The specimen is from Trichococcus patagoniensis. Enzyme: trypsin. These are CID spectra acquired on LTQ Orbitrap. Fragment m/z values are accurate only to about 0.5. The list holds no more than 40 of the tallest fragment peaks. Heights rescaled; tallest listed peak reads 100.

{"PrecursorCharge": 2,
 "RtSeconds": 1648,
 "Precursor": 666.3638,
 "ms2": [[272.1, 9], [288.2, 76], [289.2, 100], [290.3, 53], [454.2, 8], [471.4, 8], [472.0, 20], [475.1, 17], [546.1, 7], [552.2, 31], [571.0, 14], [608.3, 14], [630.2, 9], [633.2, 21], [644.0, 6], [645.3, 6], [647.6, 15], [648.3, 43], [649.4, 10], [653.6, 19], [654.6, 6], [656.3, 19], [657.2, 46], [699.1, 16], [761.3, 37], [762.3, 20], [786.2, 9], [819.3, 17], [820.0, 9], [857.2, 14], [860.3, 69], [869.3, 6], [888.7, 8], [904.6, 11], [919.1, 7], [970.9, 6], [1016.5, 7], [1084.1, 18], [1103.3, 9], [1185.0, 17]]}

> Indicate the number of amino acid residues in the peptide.
The peptide has 13 residues.

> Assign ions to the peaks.
y8 at 860.3, p-H2O++ at 657.2, y7 at 761.3, y11++ at 552.2, y6 at 633.2, y7 iso1 at 762.3, b5 at 472.0, y4 at 475.1, b7 at 699.1, b6 at 571.0, b9 at 857.2, y11 at 1103.3, b8 at 786.2, y5 at 546.1, y10 at 1016.5

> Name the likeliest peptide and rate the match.
- DISGVVQSANLTK (0.99)

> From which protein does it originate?
DNA translocase FtsK (C8U37_10727, A0A2T5ILK2), residues 475 to 487.

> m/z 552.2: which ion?
mz=552.2; ion=y11++; description=the last 11 residues (SGVVQSANLTK), charge 2+

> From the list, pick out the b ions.
b5, b6, b7, b8 and b9.

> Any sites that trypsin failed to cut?
No missed cleavages.